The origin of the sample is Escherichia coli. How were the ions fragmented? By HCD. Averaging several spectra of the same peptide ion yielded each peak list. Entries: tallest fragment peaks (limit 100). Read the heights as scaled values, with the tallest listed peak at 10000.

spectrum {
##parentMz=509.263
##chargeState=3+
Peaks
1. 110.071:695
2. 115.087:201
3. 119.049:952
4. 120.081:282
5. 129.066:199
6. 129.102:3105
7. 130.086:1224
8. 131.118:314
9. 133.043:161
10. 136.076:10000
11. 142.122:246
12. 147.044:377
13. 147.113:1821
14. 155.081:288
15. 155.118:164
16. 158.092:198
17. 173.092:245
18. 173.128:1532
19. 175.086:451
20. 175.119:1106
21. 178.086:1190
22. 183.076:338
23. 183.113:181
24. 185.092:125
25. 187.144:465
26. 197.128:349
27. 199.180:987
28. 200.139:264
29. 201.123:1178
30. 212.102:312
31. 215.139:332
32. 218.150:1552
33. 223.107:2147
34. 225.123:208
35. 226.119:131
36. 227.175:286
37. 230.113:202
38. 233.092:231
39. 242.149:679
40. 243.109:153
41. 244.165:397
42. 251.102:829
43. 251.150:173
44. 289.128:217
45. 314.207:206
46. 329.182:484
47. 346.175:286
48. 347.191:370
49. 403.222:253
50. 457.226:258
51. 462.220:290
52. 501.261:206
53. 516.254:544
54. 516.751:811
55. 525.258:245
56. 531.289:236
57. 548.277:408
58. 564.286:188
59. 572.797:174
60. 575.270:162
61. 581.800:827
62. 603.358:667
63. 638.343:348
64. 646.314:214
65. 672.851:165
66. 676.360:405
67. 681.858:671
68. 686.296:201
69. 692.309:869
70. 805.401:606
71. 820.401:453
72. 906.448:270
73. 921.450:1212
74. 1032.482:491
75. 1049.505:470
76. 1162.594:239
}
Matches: {"YSIIQTKTEDEAK": 0.99}
Mods: none | Share of listed intensity explained: 67% | Bonds covered: 11 of 12 | Stretches of unproven order: T8-E9
Matched peaks:
* 129.10 = y1-H2O+
* 130.09 = y1-NH3+
* 136.08 = Y immonium
* 147.11 = y1+
* 199.18 = internal-II-CO
* 200.14 = y2-H2O+
* 201.12 = y2-NH3+
* 212.10 = internal-QT-H2O
* 218.15 = y2+
* 223.11 = a2+
* 227.18 = internal-II
* 230.11 = internal-QT
* 233.09 = b2-H2O+
* 242.15 = internal-IQ
* 251.10 = b2+
* 314.21 = internal-SII
* 329.18 = y3-H2O+
* 346.18 = b3-H2O+
* 347.19 = y3+
* 462.22 = y4+
* 516.25 = y9-H2O++
* 525.26 = y9++
* 572.80 = y10-H2O++
* 581.80 = y10++
* 638.34 = y11++
* 672.85 = y12-H2O++
* 681.86 = y12++
* 692.31 = y6+
* 820.40 = y7+
* 921.45 = y8+
* 1032.48 = y9-NH3+
* 1049.51 = y9+
* 1162.59 = y10+